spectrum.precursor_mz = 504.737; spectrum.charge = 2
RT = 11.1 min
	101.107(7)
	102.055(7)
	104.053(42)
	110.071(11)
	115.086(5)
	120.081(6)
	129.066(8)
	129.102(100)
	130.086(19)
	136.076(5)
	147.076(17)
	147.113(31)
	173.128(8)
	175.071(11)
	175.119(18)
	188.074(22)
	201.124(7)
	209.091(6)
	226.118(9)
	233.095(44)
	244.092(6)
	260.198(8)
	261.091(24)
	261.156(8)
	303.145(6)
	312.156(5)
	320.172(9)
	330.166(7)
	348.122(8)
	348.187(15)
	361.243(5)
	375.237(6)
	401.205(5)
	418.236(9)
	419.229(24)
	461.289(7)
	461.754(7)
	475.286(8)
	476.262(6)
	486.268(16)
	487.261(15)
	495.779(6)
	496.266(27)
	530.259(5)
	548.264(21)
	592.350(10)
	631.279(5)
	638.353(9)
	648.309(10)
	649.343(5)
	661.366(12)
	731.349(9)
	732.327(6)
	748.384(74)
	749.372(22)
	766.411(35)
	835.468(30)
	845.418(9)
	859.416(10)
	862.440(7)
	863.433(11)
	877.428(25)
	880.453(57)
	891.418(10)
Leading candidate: MESLEASNK - 0.99
Theoretical neutral mass: 1007.4594 Da
Bond coverage: 8 of 8
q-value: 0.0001
Source protein: Uncharacterized protein (Amuc_1230, B2URH0)
Residues: 134-142
Measured neutral mass: 1007.459 Da
Assigned peaks:
| m/z | ion |
|---|---|
| 101.107 | imm K |
| 102.055 | imm E |
| 104.053 | imm M |
| 129.102 | y1-H2O |
| 130.086 | y1-NH3 |
| 147.113 | y1 |
| 233.095 | a2 |
| 261.091 | b2 |
| 261.156 | y2 |
| 312.156 | internal ESL-H2O |
| 330.166 | internal ESL |
| 348.122 | b3 |
| 348.187 | y3 |
| 401.205 | internal SLEA |
| 419.229 | y4 |
| 530.259 | y5-H2O |
| 548.264 | y5 |
| 748.384 | y7 |
| 859.416 | y8-H2O |
| 877.428 | y8 |

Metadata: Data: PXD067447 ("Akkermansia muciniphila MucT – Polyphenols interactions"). Source species: Akkermansia muciniphila ATCC BAA-835. Sample conditions: strain: MucT (ATCC BAA-835); material: cells; medium: basal medium; treatment: vehicle control; time: 21 h. The digestion used trypsin. Acquisition: HCD on Orbitrap Exploris 480.